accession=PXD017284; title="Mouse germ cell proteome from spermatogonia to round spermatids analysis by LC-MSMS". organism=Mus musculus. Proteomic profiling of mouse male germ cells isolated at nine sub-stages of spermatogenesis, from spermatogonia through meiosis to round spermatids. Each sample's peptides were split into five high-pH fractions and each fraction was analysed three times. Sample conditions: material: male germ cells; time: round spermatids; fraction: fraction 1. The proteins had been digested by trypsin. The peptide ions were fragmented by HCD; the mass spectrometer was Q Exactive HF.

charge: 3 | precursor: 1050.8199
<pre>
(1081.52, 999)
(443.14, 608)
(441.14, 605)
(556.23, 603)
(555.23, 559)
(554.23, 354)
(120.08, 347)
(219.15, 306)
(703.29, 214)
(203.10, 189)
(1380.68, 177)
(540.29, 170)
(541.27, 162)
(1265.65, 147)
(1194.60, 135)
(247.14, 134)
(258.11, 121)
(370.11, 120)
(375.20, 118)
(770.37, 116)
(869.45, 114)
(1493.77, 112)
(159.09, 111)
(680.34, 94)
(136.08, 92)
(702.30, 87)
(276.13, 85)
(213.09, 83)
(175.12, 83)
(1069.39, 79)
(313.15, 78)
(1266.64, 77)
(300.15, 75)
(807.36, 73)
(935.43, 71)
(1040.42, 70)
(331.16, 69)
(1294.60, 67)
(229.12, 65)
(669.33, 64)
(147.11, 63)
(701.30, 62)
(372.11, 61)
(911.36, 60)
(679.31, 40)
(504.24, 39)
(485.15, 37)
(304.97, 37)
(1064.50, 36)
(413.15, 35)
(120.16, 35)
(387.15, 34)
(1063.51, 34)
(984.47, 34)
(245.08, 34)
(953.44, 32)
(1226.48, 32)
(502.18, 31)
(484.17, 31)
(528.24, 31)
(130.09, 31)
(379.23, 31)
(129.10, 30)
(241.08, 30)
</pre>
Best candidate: FVQEEDYEWGSSSILDALPDVTEHQQK (99%)
Formula: C139H204N34O50 | Share of listed intensity explained: 48% | Bond coverage: 17 of 26 | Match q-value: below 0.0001 | Source protein: DNA topoisomerase 2-binding protein 1 (Topbp1, Q6ZQF0) | Taxon: Mus musculus | Residues whose order the peaks leave open: F1-V2, E5-Y7, G10-I14, H24-Q26
Peak labels:
- imm F, 120.08
- y1-18, 129.10
- y1-17, 130.09
- imm Y, 136.08
- y1, 147.11
- imm W, 159.09
- PD internal, 213.09
- a2, 219.15
- LD internal, 229.12
- ED internal, 245.08
- b2, 247.14
- QE internal, 258.11
- LDA internal, 300.15
- b3, 375.20
- QEE internal, 387.15
- QEED internal, 502.18
- b4, 504.24
- y4, 540.29
- y9^2+, 541.27
- y5, 669.33
- y6, 770.37
- y7, 869.45
- b7, 911.36
- y8, 984.47
- b8, 1040.42
- y9-18, 1063.51
- y9-17, 1064.50
- y9, 1081.52
- y10, 1194.60
- b9, 1226.48
- y11, 1265.65
- y12, 1380.68
- y13, 1493.77